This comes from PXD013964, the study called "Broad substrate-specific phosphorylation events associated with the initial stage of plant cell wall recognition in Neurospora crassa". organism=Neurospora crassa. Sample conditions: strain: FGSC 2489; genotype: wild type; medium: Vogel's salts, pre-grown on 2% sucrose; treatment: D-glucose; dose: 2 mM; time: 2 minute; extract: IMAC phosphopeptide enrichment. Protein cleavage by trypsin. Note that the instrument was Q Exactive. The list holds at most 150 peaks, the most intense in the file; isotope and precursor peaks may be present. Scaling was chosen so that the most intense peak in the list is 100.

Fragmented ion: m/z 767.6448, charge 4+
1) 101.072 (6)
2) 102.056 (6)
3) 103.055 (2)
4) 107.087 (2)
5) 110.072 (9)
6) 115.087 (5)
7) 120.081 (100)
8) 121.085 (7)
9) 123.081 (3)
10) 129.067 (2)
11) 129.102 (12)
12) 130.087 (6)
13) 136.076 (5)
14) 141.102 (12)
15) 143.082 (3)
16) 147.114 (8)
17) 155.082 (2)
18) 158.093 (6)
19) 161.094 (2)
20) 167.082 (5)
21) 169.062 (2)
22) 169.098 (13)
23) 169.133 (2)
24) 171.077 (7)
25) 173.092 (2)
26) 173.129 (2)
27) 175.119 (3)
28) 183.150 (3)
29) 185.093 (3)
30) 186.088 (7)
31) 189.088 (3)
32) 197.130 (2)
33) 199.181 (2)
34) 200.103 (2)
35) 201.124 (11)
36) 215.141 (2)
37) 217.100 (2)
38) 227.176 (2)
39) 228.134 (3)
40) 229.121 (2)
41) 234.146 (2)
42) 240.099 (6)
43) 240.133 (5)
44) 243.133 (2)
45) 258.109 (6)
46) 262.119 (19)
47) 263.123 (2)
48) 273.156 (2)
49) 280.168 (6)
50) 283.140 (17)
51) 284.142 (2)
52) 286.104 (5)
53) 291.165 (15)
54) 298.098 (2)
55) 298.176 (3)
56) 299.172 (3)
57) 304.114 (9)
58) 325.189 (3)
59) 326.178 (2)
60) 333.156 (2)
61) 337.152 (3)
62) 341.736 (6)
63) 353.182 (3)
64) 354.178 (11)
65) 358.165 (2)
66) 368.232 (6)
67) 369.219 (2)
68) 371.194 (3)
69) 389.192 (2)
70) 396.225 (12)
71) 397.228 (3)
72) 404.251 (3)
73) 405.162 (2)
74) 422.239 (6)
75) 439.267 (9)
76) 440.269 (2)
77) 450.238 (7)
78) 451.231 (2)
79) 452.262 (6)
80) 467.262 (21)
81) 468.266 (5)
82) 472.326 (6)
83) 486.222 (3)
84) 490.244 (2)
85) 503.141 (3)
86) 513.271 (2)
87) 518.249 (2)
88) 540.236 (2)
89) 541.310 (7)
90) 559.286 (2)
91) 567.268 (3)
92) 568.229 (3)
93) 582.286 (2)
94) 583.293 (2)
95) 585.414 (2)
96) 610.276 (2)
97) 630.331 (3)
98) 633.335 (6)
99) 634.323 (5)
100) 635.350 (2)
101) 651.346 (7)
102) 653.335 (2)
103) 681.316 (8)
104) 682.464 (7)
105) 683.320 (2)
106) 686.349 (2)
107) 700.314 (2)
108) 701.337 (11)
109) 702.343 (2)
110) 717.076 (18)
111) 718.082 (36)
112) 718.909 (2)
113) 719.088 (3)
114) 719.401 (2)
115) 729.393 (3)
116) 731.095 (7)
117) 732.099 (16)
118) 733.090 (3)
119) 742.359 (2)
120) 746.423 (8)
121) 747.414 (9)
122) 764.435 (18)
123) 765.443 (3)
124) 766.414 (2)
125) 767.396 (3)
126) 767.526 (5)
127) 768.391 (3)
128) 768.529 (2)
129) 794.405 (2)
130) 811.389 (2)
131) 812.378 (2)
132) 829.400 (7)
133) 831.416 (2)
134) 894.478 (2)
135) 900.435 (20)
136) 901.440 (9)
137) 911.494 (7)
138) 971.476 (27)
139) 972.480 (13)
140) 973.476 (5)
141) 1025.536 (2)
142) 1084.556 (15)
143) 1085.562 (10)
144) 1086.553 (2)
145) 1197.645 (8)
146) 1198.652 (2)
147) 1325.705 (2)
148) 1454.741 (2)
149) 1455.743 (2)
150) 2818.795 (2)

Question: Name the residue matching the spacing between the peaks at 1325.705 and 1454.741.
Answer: The separation is 129.036, consistent with glutamate (E) at residue mass 129.043.

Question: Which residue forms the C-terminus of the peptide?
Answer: Lysine, i.e. K.

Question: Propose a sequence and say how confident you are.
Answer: APANLPSIFNATSTDIEQLLAAQC(cam)HIGSK
How sure: 0.99

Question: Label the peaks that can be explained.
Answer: immonium Q (101.072), immonium E (102.056), immonium H (110.072), int AA-CO (115.087), immonium F (120.081), immonium F iso1 (121.085), y(1)-H2O+ (129.102), y(1)-NH3+ (130.087), a(2)+ (141.102), int AA (143.082), y(1)+ (147.114), int AT-H2O (155.082), int AN-CO (158.093), int TS-CO (161.094), int PS-H2O (167.082), b(2)+ (169.098), int TS-H2O (171.077), int AT (173.092), int SI-CO (173.129), int PS (185.093), int AN (186.088), int TS (189.088), int LL-CO (199.181), int AQ (200.103), int SI (201.124), int IE-CO (215.141), int LL (227.176), int NL (228.134), y(2)+ (234.146), int EQ-H2O (240.099), b(3)+ (240.133), int IE (243.133), int EQ (258.109), int FN (262.119), int FN iso1 (263.123), y(3)-H2O+ (273.156), int LPS-H2O (280.168), int PAN (283.140), int PAN iso1 (284.142), int STD-H2O (286.104), y(3)+ (291.165), int C(cam)H (298.098), int LPS (298.176), int ANL (299.172), int STD (304.114), int NLP (325.189), int FNA (333.156), b(4)-NH3+ (337.152), int IEQ-H2O (353.182), b(4)+ (354.178), int IEQ (371.194), int PANL (396.225), int PANL iso1 (397.228), y(4)+ (404.251), int TSTD (405.162), a(5)+ (439.267), a(5)+ iso1 (440.269), b(5)-NH3+ (450.238), b(5)+ (467.262), b(5)+ iso1 (468.266), int DIEQ (486.222), y(5)+ (541.310), int PSIFN (559.286), b(7)-H2O+ (633.335), b(7)-NH3+ (634.323), b(7)+ (651.346), y(6)-H2O+ (683.320), y(6)+ (701.337), y(6)+ iso1 (702.343), b(8)-H2O+ (746.423), b(8)-NH3+ (747.414), b(8)+ (764.435), b(8)+ iso1 (765.443), y(7)-H2O+ (811.389), y(7)-NH3+ (812.378), y(7)+ (829.400), b(9)-NH3+ (894.478), y(8)+ (900.435), y(8)+ iso1 (901.440), b(9)+ (911.494), y(9)+ (971.476), y(9)+ iso1 (972.480), y(9)+ iso2 (973.476), b(10)+ (1025.536), y(10)+ (1084.556), y(10)+ iso1 (1085.562), b(12)+ (1197.645), b(12)+ iso1 (1198.652), y(12)+ (1325.705), y(13)+ (1454.741), y(13)+ iso1 (1455.743)

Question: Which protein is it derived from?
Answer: Small ribosomal subunit protein uS11 (rps-0, Q01291), residues 2 to 30.

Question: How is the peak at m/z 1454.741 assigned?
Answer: Peak at m/z 1454.741, assigned y(13)+: the last 13 residues (EQLLAAQCHIGSK), charge 1+.

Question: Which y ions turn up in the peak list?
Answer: y1, y2, y3, y4, y5, y6, y7, y8, y9, y10, y12 and y13.

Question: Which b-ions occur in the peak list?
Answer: b2, b3, b4, b5, b7, b8, b9, b10 and b12.